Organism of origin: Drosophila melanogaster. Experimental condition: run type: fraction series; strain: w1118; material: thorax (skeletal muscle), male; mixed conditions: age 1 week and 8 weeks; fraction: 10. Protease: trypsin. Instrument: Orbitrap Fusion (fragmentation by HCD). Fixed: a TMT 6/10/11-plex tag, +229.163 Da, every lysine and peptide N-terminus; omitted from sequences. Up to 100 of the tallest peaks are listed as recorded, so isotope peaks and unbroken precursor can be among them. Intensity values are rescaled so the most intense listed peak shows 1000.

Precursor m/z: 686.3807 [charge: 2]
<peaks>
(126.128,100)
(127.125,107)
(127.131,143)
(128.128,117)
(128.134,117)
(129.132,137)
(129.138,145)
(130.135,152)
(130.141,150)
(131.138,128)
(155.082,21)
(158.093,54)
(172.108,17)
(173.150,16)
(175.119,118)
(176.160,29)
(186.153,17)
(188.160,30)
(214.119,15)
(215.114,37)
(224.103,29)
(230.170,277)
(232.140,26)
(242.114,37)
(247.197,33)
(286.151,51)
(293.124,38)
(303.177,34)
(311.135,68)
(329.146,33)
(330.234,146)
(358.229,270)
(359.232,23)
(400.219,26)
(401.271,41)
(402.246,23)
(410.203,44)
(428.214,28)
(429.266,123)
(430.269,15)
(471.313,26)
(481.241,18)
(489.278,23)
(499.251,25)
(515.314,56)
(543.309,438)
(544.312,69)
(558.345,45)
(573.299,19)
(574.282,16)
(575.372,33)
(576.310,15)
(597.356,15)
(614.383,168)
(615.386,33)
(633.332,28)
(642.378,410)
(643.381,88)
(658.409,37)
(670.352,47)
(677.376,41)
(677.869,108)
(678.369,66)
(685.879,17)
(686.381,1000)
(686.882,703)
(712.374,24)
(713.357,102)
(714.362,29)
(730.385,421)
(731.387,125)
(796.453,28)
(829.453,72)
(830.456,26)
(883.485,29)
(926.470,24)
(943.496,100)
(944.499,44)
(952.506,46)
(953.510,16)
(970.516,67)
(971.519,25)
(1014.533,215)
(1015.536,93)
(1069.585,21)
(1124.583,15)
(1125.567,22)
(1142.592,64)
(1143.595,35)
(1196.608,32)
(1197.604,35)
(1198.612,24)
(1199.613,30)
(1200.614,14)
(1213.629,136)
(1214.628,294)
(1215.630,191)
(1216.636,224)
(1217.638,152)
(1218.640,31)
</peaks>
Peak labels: 175.119 is y1; 232.140 is y2; 303.177 is y3; 402.246 is y4; 489.278 is y5; 576.310 is y6; 633.332 is y7; 730.385 is y8; 829.453 is y9; 943.496 is y10; 1014.533 is y11; 358.229 is b1; 429.266 is b2; 543.309 is b3; 642.378 is b4; 796.453 is b6; 883.485 is b7; 970.516 is b8; 1069.585 is b9; 158.093 is y1-NH3; 215.114 is y2-NH3; 286.151 is y3-NH3; 712.374 is y8-H2O; 713.357 is y8-NH3; 926.470 is y10-NH3; 952.506 is b8-H2O; 330.234 is a1; 401.271 is a2; 515.314 is a3; 614.383 is a4; 677.376 is prec-H2O^2+; 677.869 is prec-NH3^2+; 686.381 is prec^2+; 155.082 is int(PG); 214.119 is int(NV); 224.103 is int(PGS-H2O); 242.114 is int(PGS); 329.146 is int(PGSS); 428.214 is int(PGSSV); 499.251 is int(PGSSVA); 230.170 is tag ion; 126.128 is reporter ion; 127.125 is reporter ion; 127.131 is reporter ion; 128.128 is reporter ion; 128.134 is reporter ion; 129.132 is reporter ion; 129.138 is reporter ion; 130.135 is reporter ion; 130.141 is reporter ion; 131.138 is reporter ion; 359.232 is b1 M+1; 430.269 is b2 M+1; 544.312 is b3 M+1; 615.386 is a4 M+1; 643.381 is b4 M+1; 678.369 is prec-NH3^2+ M+1; 686.882 is prec^2+ M+1; 714.362 is y8-NH3 M+1; 731.387 is y8 M+1; 830.456 is y9 M+1; 944.499 is y10 M+1; 953.510 is b8-H2O M+1; 971.519 is b8 M+1; 1015.536 is y11 M+1
Best candidate: QANVPGSSVAGR [very high]
Monoisotopic mass: 1370.7469 Da; Precursor mass error: -0.1 ppm; Precursor neutral mass: 1370.747 Da